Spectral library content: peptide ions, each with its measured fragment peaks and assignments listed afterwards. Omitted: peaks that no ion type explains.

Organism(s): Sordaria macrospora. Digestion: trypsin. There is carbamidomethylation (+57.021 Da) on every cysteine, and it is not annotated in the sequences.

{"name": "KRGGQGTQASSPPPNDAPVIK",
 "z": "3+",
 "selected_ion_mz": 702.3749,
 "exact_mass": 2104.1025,
 "msms": [[157.097, 2, "int. SP-CO"], [185.092, 1, "int. SP"], [195.113, 2, "int. PP"], [260.197, 3, "y2+"], [398.215, 1, "b8-H2O++"], [398.711, 2, "b8-NH3++"], [424.180, 2, "int. PPND"], [456.317, 8, "y4+"], [495.222, 2, "int. PPNDA"], [520.766, 5, "b11-H2O++"], [527.359, 9, "y5+"], [578.298, 2, "b12++"], [592.274, 2, "int. PPPNDA"], [642.380, 1, "y6+"], [667.361, 1, "b7-H2O+"], [685.366, 2, "b7+"], [756.430, 3, "y7+"], [813.430, 10, "b8+"], [853.477, 29, "y8+"], [856.479, 4, "a9+"], [884.471, 13, "b9+"], [933.505, 1, "y9-NH3+"], [950.530, 75, "y9+"], [953.485, 8, "b10-H2O+"], [971.503, 8, "b10+"], [1030.541, 17, "y10-NH3+"], [1040.522, 27, "b11-H2O+"], [1047.582, 100, "y10+"], [1058.534, 33, "b11+"], [1134.613, 9, "y11+"], [1137.571, 4, "b12-H2O+"], [1221.640, 3, "y12+"]]}
Conf.: 0.99

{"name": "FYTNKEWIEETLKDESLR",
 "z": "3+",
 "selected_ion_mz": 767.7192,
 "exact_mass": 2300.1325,
 "msms": [[159.092, 7, "imm(W)"], [175.119, 15, "y1+"], [216.098, 6, "int. TN"], [243.147, 7, "int. NK"], [283.144, 90, "a2+"], [311.138, 27, "b2+"], [316.128, 7, "int. EW"], [344.192, 6, "int. TNK"], [375.236, 14, "y3+"], [394.173, 4, "b3-H2O+"], [412.187, 9, "b3+"], [473.235, 13, "int. TNKE"], [504.277, 40, "y4+"], [619.305, 70, "y5+"], [637.303, 4, "b5-NH3+"], [654.328, 4, "b5+"], [664.341, 4, "y16+++"], [730.375, 5, "y6-NH3+"], [747.402, 90, "y6+"], [755.372, 5, "a6+"], [762.050, 23, "precursor-NH3+++"], [783.369, 13, "b6+"], [815.408, 4, "y13-H2O++"], [815.909, 9, "y13-NH3++"], [860.483, 45, "y7+"], [961.531, 52, "y8+"], [969.450, 17, "b7+"], [987.505, 8, "y16-NH3++"], [1072.552, 13, "y9-H2O+"], [1082.529, 12, "b8+"], [1090.572, 52, "y9+"], [1201.609, 17, "y10-H2O+"], [1211.567, 7, "b9+"], [1219.621, 76, "y10+"], [1332.705, 29, "y11+"], [1423.644, 4, "b11-H2O+"], [1518.777, 49, "y12+"], [1647.812, 39, "y13+"], [1775.914, 25, "y14+"], [1889.951, 54, "y15+"], [1991.007, 100, "y16+"], [2137.036, 5, "y17-NH3+"]]}
Conf.: 0.99